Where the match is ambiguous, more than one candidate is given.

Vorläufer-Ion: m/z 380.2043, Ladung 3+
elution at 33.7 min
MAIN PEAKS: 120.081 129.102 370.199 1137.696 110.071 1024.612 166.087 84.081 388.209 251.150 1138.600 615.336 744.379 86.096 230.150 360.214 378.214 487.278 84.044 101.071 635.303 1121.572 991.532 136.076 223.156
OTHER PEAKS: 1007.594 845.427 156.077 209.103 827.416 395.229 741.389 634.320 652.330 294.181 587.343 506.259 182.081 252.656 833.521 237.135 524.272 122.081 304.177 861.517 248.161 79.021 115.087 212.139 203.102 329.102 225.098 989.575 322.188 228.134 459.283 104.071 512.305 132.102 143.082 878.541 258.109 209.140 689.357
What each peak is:
166.087,y1 +F
294.181,y2 +K
395.229,y3 +T
524.272,y4 +E
652.330,y5 +Q
251.150,b2 +HL
388.209,b3 +H
487.278,b4 +V
615.336,b5 +Q
744.379,b6 +E
845.427,b7 +T
506.259,y4-H2O
634.320,y5-H2O
635.303,y5-NH3
370.199,b3-H2O
827.416,b7-H2O
223.156,a2
360.214,a3
459.283,a4
587.343,a5
1138.600,parent
209.140,int. HV-CO
212.139,int. TK-H2O
228.134,int. VQ
230.150,int. TK
237.135,int. HV
258.109,int. QE
84.044,imm(E-H2O)
84.081,imm(K-NH3)
86.096,imm(L/I)
101.071,imm(Q)
110.071,imm(H)
120.081,imm(F)
Hits:
#1 HLHVQETKF 0.99
Monoisotopic mass: 1137.5931 Da | Share of listed intensity explained: 63% | Bond coverage: 7 of 8 | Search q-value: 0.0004 | Protein: RAF proto-oncogene serine/threonine-protein kinase (RAF1, P04049) | Order taken from the database: H1-L2

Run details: The study's record names Homo sapiens and Human immunodeficiency virus 1. Conditions of this sample: strain: CD4.221-C*12:02; material: B lymphoblastoid cells; treatment: HIV-1 NL4-3 PolV472A infection; genotype: virus Pol V472A mutant; time: 3 days post infection; extract: HLA class I peptides (W6/32 immunoprecipitation); fraction: even fraction pool. The spectra come from peptides that were not subjected to protease digestion. Acquisition was done on Q Exactive HF.